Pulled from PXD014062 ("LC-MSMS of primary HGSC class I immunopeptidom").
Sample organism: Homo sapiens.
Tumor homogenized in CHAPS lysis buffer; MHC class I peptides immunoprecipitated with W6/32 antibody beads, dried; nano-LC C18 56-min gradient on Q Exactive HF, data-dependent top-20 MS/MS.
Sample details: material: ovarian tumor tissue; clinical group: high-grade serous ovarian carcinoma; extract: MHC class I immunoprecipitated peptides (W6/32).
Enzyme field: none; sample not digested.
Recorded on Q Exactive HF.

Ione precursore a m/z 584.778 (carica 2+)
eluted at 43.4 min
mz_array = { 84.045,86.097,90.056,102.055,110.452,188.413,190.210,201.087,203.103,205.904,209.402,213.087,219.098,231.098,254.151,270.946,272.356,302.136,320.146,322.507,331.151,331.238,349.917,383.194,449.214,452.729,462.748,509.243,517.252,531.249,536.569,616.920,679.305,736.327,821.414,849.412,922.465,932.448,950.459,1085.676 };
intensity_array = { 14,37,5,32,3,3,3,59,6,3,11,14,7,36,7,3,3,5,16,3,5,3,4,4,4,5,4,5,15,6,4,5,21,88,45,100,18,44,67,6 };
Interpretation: REYTEGLTEA
Match confidence: 99%
Calculated mass: 1167.5408 Da | Bond coverage: 6 of 9 | Protein's organism: Homo sapiens | Observed mass: 1167.541 Da | Residues the ladder does not order: R1-Y3, T4-E5
Peak labels:
  84.045 E-H2O immonium
  86.097 L/I immonium
  90.056 y1
  102.055 E immonium
  201.087 y2-H2O
  203.103 int. TE-CO
  213.087 int. TE-H2O
  219.098 y2
  231.098 int. TE
  302.136 y3-H2O
  320.146 y3
  331.151 b5-H2O^2
  449.214 b3
  531.249 b9-H2O^2
  679.305 b5
  736.327 b6
  821.414 a7
  849.412 b7
  922.465 a8
  932.448 b8-H2O
  950.459 b8